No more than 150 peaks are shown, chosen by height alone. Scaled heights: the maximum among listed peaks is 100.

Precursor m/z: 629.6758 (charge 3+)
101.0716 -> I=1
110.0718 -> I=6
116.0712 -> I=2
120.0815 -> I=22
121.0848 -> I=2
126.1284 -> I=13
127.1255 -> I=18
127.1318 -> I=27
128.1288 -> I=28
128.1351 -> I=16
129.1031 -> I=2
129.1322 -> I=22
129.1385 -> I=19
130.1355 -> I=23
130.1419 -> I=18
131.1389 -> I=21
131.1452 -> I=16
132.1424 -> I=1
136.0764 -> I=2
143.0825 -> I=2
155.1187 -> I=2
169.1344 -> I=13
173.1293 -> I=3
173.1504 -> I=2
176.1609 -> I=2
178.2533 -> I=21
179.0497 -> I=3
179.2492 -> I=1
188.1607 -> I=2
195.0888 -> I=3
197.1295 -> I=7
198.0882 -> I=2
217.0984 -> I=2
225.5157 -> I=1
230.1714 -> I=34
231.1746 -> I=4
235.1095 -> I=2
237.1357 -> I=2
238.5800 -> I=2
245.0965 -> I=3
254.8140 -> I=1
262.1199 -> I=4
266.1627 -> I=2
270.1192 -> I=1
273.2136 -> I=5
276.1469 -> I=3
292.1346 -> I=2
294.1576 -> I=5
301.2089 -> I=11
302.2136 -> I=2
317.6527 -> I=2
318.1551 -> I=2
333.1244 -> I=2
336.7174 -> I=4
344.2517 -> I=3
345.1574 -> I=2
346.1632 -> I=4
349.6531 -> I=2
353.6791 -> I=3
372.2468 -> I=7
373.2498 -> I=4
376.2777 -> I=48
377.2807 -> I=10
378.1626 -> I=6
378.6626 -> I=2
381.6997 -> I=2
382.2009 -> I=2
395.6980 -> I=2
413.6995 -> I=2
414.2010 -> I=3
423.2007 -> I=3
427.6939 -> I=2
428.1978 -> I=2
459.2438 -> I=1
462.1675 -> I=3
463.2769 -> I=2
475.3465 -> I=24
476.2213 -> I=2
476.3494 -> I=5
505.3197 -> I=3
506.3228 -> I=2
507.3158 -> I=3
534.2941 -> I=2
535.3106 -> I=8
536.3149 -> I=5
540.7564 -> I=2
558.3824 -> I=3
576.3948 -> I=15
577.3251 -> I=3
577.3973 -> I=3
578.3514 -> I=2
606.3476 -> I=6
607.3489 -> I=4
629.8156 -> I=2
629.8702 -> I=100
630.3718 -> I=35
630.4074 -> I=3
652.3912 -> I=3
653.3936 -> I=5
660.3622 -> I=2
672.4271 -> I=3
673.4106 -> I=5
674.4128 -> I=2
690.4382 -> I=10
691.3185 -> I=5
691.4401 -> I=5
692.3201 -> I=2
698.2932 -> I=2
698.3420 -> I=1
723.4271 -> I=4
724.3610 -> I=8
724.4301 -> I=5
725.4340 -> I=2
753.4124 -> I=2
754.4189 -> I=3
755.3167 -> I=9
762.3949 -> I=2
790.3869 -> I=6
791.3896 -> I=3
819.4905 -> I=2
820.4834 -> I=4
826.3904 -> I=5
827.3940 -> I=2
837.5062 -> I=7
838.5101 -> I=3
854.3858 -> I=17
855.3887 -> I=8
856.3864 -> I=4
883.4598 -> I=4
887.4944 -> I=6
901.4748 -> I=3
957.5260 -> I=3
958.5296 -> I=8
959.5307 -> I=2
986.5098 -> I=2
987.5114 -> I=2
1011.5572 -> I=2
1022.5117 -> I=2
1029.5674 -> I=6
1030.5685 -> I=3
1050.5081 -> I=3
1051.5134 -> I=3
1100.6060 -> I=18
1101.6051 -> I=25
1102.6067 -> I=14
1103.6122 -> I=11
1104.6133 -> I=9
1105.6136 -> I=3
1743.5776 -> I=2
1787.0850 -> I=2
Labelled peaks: 376.2777 y1, 230.1714 whole tag, 128.1288 reporter, 127.1318 reporter, 475.3465 y2, 130.1355 reporter, 120.0815 imm. F, 129.1322 reporter, 131.1389 reporter, 129.1385 reporter, 127.1255 reporter, 130.1419 reporter, 854.3858 b8, 131.1452 reporter, 128.1351 reporter, 576.3948 y3, 126.1284 reporter, 377.2807 y1 isotope, 690.4382 y4, 755.3167 b7, 855.3887 b8 isotope, 837.5062 y5, 790.3869 b8-CH4SO, 110.0718 imm. H, 378.1626 b7^2, 476.3494 y2 isotope, 673.4106 y4-NH3, 294.1576 internal-VHG, 691.4401 y4 isotope, 691.3185 b7-CH4SO, 826.3904 a8, 856.3864 b8 2nd isotope, 336.7174 y4-H2O^2, 231.1746 whole tag isotope, 820.4834 y5-NH3, 672.4271 y4-H2O, 462.1675 b4, 558.3824 y3-H2O, 577.3973 y3 isotope, 1050.5081 b10, 423.2007 internal-EVHG, 1051.5134 b10 isotope, 838.5101 y5 isotope, 791.3896 b8-CH4SO isotope, 414.2010 internal-GQEV, 698.2932 b6, 827.3940 a8 isotope, 349.6531 b6^2, 333.1244 b3, 986.5098 b10-CH4SO, 378.6626 b7^2 isotope, 428.1978 b8^2 isotope, 427.6939 b8^2, 987.5114 b10-CH4SO isotope, 692.3201 b7-CH4SO isotope, 819.4905 y5-H2O, 1022.5117 a10, 674.4128 y4-NH3 isotope, 476.2213 b9^2, 121.0848 imm. F isotope, 132.1424 reporter isotope, 101.0716 imm. Q
Peptide matches: {"M(+15.99)GQEVHGVPVFNTVK(+229.16)": "99%"}
Mods: oxidation on M1 and a TMT 6/10/11-plex tag on K15
Calculated monoisotopic mass: 1885.9923 Da
Intensity explained: 53%
Protein: CoA-binding domain protein (Dhaf_3087, B8G049)
Protein positions: 44-58
Species: Desulfitobacterium hafniense
Observed mass: 1886.006 Da
Order taken from the database: M1-Q3, V5-H6

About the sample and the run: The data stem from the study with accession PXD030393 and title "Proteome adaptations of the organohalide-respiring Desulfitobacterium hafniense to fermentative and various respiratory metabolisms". The analysed material came from Desulfitobacterium hafniense DCB-2. Conditions of this sample: strain: DCB-2; material: cells; extract: OFF-Gel peptide fraction; fraction: 08. Digestion enzyme: trypsin. Instrument = Orbitrap Fusion Lumos; fragmentation = HCD.